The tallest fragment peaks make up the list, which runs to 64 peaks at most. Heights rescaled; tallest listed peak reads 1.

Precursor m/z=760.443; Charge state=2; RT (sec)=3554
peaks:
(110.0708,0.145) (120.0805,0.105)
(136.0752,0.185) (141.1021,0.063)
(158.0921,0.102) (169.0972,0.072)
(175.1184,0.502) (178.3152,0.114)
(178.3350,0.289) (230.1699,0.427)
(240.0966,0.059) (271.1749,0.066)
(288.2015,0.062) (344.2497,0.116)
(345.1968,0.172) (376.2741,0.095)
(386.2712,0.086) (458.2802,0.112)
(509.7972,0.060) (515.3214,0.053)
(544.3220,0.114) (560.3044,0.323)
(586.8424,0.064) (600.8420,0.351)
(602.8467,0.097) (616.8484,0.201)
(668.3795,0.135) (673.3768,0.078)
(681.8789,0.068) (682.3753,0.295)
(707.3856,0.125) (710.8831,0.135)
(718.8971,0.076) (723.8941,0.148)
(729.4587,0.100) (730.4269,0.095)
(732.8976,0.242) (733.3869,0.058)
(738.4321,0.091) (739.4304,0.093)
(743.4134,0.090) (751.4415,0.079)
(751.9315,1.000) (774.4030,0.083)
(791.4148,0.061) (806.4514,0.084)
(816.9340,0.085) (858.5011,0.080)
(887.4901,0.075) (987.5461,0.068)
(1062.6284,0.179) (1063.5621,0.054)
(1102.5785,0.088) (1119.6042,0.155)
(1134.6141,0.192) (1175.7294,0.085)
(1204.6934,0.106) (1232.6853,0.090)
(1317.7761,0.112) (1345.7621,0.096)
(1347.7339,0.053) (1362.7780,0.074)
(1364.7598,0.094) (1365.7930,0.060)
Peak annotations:
175.1184 → y1
288.2015 → y2
515.3214 → y4
729.4587 → y6
858.5011 → y7
987.5461 → y8
1134.6141 → y9
386.2712 → b1
791.4148 → b4
1119.6042 → b7
560.3044 → b7(2+)
1232.6853 → b8
616.8484 → b8(2+)
1345.7621 → b9
673.3768 → b9(2+)
158.0921 → y1-NH3
271.1749 → y2-NH3
774.4030 → b4-NH3
887.4901 → b5-NH3
1102.5785 → b7-NH3
1317.7761 → a9
751.4415 → precursor-H2O(2+)
751.9315 → precursor-NH3(2+)
120.0805 → imm. F
230.1699 → tag ion
Candidate sequences:
  [TMT6plex]-RFEELTNLIR | very strong, 99%
PTMs: a TMT 6/10/11-plex tag on the N-terminus | Observed mass: 1518.871 Da | Order not fixed by the main ion series: L5-T6

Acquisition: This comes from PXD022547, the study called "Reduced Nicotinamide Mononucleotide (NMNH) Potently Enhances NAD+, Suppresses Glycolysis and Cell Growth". In terms of species, the sample is from Homo sapiens. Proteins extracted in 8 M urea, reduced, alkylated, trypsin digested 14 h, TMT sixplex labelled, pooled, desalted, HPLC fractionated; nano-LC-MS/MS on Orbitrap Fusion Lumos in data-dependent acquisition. Recorded for this sample: material: cultured cells. Protein cleavage by trypsin. The measurements used Orbitrap Fusion Lumos as the mass spectrometer and HCD for fragmentation.